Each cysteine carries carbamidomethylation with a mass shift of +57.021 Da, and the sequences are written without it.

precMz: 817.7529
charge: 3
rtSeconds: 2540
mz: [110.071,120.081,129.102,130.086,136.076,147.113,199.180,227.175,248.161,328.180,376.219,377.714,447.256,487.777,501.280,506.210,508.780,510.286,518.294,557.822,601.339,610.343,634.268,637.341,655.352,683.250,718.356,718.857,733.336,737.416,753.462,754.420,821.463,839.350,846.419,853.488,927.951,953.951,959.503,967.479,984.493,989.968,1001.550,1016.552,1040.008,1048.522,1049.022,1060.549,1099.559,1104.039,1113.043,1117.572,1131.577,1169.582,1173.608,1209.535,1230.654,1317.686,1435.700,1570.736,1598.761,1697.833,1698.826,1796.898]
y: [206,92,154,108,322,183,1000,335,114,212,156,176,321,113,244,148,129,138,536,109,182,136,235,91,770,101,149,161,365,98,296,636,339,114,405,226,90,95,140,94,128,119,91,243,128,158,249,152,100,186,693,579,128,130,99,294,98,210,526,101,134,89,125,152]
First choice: LIEQLRPYCFDYVVHAAGATK - very strong, 99%
Modifications: only the fixed ones; Monoisotopic mass: 2450.2417 Da; Precursor mass error: -1.9 ppm; Cleavages seen: 17 of 20; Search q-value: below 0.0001; Stretches of unproven order: P7-C9, G18-A19
Identified fragments: 199.180: a2, 655.352: y7, 1113.043: y19^2, 754.420: y8, 518.294: y6, 1435.700: b11, 227.175: b2, 136.076: imm Y, 447.256: y5, 753.462: b6, 1049.022: y18^2 13C, 1016.552: y10, 853.488: y9, 328.180: y7^2, 110.071: imm H, 1104.039: y19-18^2, 147.113: y1, 377.714: y8^2, 718.857: b11^2 13C, 1048.522: y18^2, 376.219: y4, 129.102: y1-18, 1796.898: b14, 718.356: b11^2, 1598.761: b12, 1169.582: y20^2, 508.780: y10^2, 1040.008: y18-17^2, 1131.577: y11, 984.493: y17^2, 1698.826: b13 13C, 248.161: y2, 130.086: y1-17, 683.250: internal PYCFD, 1173.608: b9, 967.479: b15^2, 120.081: imm F, 637.341: y7-18, 927.951: y16^2, 1697.833: b13
Likely interfering peptide: KVHLSAANPTLSLGTILVQDDEK (3+), giving 506.210: y4, 634.268: y5, 733.336: y6, 821.463: b8, 846.419: y7, 959.503: y8, 1060.549: y9, 1117.572: y10, 1230.654: y11, 1317.686: y12

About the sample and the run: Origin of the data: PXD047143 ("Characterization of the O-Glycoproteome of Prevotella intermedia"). The sample was sourced from Prevotella intermedia ATCC 25611 = DSM 20706. Recorded for this sample: strain: ATCC 25611. Proteins were cut into peptides with trypsin. Mass spectrometer used: Orbitrap Fusion Lumos.